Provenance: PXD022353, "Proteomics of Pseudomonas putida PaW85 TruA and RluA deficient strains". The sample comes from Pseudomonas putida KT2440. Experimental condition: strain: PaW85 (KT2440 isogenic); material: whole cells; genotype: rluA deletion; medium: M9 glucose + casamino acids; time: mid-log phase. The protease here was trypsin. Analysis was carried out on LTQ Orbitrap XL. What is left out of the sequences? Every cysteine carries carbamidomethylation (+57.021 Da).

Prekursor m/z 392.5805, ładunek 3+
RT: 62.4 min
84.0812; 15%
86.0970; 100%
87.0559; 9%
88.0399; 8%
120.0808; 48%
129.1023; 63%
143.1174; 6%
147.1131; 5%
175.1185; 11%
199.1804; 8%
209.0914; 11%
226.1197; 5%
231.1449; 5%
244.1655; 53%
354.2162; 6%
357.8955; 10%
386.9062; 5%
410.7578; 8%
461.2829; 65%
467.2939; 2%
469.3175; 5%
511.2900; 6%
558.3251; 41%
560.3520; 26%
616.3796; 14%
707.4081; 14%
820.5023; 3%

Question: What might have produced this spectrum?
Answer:
1) NKILFVGTKR	98%

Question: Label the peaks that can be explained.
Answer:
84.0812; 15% immonium K-NH3
86.0970; 100% immonium L/I
87.0559; 9% a1
88.0399; 8% unassigned
120.0808; 48% immonium F
129.1023; 63% unassigned
143.1174; 6% unassigned
147.1131; 5% unassigned
175.1185; 11% y1
199.1804; 8% unassigned
209.0914; 11% unassigned
226.1197; 5% b2-NH3
231.1449; 5% y4^2
244.1655; 53% unassigned
354.2162; 6% y6^2
357.8955; 10% unassigned
386.9062; 5% p-NH3^3
410.7578; 8% y7^2
461.2829; 65% y4
467.2939; 2% y8^2
469.3175; 5% b4
511.2900; 6% unassigned
558.3251; 41% unassigned
560.3520; 26% y5
616.3796; 14% b5
707.4081; 14% y6
820.5023; 3% y7

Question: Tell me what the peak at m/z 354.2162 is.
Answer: m/z 354.2162, ion y6^2, the last 6 residues (FVGTKR), charge 2+.

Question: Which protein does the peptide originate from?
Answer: Small ribosomal subunit protein uS2 (rpsB, Q88MI0), residues 65 to 74.